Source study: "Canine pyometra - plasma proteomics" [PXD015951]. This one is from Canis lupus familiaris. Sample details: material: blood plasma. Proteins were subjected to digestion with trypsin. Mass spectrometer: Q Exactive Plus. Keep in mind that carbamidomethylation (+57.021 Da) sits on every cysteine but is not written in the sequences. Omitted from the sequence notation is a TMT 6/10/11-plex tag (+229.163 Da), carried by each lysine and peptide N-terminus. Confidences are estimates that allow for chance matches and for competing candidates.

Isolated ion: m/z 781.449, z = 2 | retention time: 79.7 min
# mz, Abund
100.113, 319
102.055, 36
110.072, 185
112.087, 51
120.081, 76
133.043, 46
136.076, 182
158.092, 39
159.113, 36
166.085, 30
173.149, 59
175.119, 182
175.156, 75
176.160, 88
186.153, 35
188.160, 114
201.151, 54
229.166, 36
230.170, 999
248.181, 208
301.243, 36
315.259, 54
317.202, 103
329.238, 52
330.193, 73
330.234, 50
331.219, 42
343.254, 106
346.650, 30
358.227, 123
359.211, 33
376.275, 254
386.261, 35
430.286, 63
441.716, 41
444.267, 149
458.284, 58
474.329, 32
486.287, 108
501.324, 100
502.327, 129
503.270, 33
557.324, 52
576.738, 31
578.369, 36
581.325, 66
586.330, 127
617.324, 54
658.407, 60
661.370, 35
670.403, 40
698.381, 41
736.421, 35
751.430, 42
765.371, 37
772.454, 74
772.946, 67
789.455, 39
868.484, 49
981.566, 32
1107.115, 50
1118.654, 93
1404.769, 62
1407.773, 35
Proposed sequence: VN[+0.9840]HIGLPSPIER
Confidence: almost certain
Could also be: none found
PTMs: deamidation on N2; Theoretical neutral mass: 1560.8827 Da; Bond coverage: 7 of 11; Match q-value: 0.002; Order not shown by the fragments: P7-E11
Peak labels: imm. E = 102.055 | imm. H = 110.072 | imm. R-NH3 = 112.087 | y(1)-NH3 = 158.092 | y(1) = 175.119 | tag ion = 230.170 | a(1) = 301.243 | b(1) = 329.238 | b(2) = 444.267 | b(3) = 581.325 | y(11)++ = 617.324 | y(6) = 698.381 | b(5) = 751.430 | parent-H2O++ = 772.454 | parent-NH3++ = 772.946 | y(8) = 868.484 | y(9) = 981.566